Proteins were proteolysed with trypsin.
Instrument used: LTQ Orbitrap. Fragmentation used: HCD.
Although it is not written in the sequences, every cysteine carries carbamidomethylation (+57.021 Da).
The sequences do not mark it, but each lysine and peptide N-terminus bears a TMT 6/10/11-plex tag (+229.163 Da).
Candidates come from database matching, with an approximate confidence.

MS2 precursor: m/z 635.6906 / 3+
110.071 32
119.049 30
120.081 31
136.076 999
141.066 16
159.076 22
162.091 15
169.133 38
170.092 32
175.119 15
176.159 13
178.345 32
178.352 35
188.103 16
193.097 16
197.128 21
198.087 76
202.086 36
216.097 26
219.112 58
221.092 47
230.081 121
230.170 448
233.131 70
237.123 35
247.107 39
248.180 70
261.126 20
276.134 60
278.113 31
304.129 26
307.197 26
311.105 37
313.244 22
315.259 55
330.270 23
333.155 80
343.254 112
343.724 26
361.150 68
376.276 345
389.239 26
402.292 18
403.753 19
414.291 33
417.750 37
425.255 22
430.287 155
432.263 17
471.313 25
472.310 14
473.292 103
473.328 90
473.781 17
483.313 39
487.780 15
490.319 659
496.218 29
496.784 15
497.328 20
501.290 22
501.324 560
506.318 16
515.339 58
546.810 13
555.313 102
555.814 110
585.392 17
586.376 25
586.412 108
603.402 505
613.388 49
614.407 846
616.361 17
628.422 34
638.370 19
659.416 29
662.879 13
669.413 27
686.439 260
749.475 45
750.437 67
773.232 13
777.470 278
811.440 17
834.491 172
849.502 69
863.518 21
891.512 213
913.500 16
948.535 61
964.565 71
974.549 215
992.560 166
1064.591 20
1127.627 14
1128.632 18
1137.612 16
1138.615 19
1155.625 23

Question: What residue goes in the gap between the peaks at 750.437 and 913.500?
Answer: Gap of 163.063 observed, consistent with residue mass 163.063 for tyrosine (Y).

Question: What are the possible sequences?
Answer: LSAIYGGTYM(ox)LNK, probability 99%

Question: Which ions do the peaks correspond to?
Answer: 136.076: imm Y, 141.066: int. SA-H2O, 159.076: int. SA, 193.097: int. YG-CO, 198.087: int. GGT-H2O, 216.097: int. GGT, 221.092: int. YG, 230.170: tag ion, 233.131: int. M(ox)L-CO, 261.126: int. M(ox)L, 278.113: int. YGG, 311.105: int. YM(ox), 315.259: a1, 343.254: b1, 376.276: y1, 402.292: a2, 430.287: b2, 472.310: y2-H2O, 473.292: y2-NH3, 473.328: a3, 483.313: b3-H2O, 490.319: y2, 501.324: b3, 585.392: y3-H2O, 586.376: y3-NH3, 586.412: a4, 603.402: y3, 614.407: b4, 686.439: y4-CH4SO, 749.475: a5, 750.437: y4, 777.470: b5, 834.491: b6, 849.502: y5-CH4SO, 863.518: a7, 891.512: b7, 913.500: y5, 964.565: a8, 974.549: b8-H2O, 992.560: b8, 1064.591: y8-CH4SO, 1127.627: a9, 1128.632: a9 isotope, 1137.612: b9-H2O, 1138.615: b9-H2O isotope, 1155.625: b9